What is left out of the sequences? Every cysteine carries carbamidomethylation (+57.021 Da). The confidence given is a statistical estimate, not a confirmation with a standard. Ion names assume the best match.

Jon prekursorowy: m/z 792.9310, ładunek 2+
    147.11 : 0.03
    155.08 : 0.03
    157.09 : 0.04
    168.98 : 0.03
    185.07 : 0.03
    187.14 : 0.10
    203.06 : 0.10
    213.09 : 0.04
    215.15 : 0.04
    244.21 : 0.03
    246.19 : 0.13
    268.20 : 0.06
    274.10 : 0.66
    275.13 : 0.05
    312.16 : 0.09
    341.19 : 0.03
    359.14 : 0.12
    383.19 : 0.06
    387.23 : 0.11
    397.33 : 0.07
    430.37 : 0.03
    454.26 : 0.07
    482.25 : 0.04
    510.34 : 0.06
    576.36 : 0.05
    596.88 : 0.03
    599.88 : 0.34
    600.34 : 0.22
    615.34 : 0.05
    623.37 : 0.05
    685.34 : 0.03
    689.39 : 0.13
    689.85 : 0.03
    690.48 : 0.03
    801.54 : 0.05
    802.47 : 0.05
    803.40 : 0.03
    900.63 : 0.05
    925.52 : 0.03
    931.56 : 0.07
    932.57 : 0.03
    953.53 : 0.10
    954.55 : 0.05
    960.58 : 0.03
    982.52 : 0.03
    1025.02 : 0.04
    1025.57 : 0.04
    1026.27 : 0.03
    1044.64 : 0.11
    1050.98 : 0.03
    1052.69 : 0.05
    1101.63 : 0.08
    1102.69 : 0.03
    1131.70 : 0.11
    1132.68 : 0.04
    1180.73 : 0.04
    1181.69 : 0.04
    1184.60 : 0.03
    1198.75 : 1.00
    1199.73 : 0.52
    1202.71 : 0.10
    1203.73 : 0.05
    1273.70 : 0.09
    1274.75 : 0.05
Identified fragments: 147.11: y1; 246.19: y2; 576.36: y5; 689.39: y6; 802.47: y7; 931.56: y8; 1044.64: y9; 1101.63: y10; 1198.75: y11; 599.88: y11++; 203.06: b2; 274.10: b3; 387.23: b4; 1180.73: y11-H2O; 1181.69: y11-NH3; 185.07: b2-H2O; 359.14: a4; 932.57: y8 M+1; 1102.69: y10 M+1; 1199.73: y11 M+1
Best hit: SDAIPGLEILTNDVK (confident)
Modified residues: none
Precursor mass error: +4.3 ppm
Matched intensity: 61%
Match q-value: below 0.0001
Organism: Nitrosopumilus maritimus
Neutral mass: 1583.847 Da
Residues whose order the peaks leave open: S1-D2, T11-D13

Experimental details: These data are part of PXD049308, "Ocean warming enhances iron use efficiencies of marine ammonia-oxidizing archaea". In terms of species, the sample is from Nitrosopumilus maritimus SCM1. Experimental condition: strain: SCM1; material: whole cells; medium: trace metal clean medium with 1 mM ammonia. Enzyme: trypsin. The spectra were recorded on Orbitrap Fusion. Expect fragment mass errors of up to 0.5 m/z.